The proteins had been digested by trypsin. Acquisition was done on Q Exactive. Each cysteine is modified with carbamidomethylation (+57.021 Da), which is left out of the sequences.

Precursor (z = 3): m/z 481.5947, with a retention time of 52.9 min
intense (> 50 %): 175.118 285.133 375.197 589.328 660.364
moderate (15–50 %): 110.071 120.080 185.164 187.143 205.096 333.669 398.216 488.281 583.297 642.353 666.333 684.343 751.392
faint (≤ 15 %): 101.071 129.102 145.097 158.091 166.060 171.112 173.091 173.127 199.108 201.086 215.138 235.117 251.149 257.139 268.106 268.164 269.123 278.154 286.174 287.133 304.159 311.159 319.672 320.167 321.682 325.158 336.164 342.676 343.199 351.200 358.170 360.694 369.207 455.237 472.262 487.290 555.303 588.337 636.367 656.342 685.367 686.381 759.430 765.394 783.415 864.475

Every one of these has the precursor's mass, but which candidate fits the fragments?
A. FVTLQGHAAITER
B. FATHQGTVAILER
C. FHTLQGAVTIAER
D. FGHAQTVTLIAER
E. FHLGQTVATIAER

Pick E, FHLGQTVATIAER.

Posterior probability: 0.99
Peaks accounted for: 175.12 -> y1, 304.16 -> y2, 375.20 -> y3, 488.28 -> y4, 589.33 -> y5, 660.36 -> y6, 759.43 -> y7, 285.13 -> b2, 398.22 -> b3, 455.24 -> b4, 583.30 -> b5, 684.34 -> b6, 342.68 -> b6^2, 783.42 -> b7, 158.09 -> y1-NH3, 287.13 -> y2-NH3, 358.17 -> y3-NH3, 642.35 -> y6-H2O, 321.68 -> y6-H2O^2, 666.33 -> b6-H2O, 333.67 -> b6-H2O^2, 765.39 -> b7-H2O, 257.14 -> a2, 555.30 -> a5, 145.10 -> int. AT-CO, 171.11 -> int. LG, 173.09 -> int. AT, 187.14 -> int. TI-CO, 201.09 -> int. AE, 215.14 -> int. TI, 251.15 -> int. HL, 268.16 -> int. ATI-H2O, 286.17 -> int. ATI, 101.07 -> Imm-Q, 110.07 -> Imm-H, 120.08 -> Imm-F
Looks chimeric with: VLDATLGFK [z=2] - 351.20 -> y3, 636.37 -> y6, 751.39 -> y7, 864.48 -> y8